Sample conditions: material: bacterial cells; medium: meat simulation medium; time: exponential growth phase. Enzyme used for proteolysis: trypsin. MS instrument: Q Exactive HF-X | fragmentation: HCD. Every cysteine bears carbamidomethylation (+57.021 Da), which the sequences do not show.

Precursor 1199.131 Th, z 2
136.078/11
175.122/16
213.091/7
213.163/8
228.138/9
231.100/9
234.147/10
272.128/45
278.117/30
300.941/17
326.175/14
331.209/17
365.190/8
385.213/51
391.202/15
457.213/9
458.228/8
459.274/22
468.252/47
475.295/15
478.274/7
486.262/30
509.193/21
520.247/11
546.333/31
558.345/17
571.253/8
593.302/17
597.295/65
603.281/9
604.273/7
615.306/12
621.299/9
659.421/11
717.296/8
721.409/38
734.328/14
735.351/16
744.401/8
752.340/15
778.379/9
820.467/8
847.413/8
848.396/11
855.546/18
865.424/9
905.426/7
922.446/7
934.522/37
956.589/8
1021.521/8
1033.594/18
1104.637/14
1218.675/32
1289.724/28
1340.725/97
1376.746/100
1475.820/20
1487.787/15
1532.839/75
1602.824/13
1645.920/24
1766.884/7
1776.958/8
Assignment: YNLETMLGVSANAVNVYVQGVR
Match confidence: 99%
Next best: n/a
Molecular formula: C105H169N29O33S
Calculated mass: 2396.2158 Da
Matched intensity: 51%
Source protein: Asp23/Gls24 family envelope stress response protein (CKN69_10820, A0A2R8A0N3)
Organism: Carnobacterium divergens
Neutral mass: 2396.247 Da
Peak assignments:
Y immonium	136.08
y(1)	175.12
internal-ET-H2O	213.09
internal-NL	228.14
internal-ET	231.10
b(2)	278.12
b(3)	391.20
internal-NLET	458.23
y(4)	459.27
b(4)	520.25
y(5)	558.35
a(5)	593.30
b(5)-H2O	603.28
b(5)-NH3	604.27
b(5)	621.30
y(6)	721.41
b(6)-H2O	734.33
b(6)	752.34
b(7)-H2O	847.41
b(7)-NH3	848.40
b(7)	865.42
b(8)-NH3	905.43
b(8)	922.45
y(8)	934.52
b(9)	1021.52
y(9)	1033.59
y(10)	1104.64
y(11)	1218.68
y(12)	1289.72
y(13)	1376.75
y(14)	1475.82
y(15)	1532.84
y(16)	1645.92
y(17)	1776.96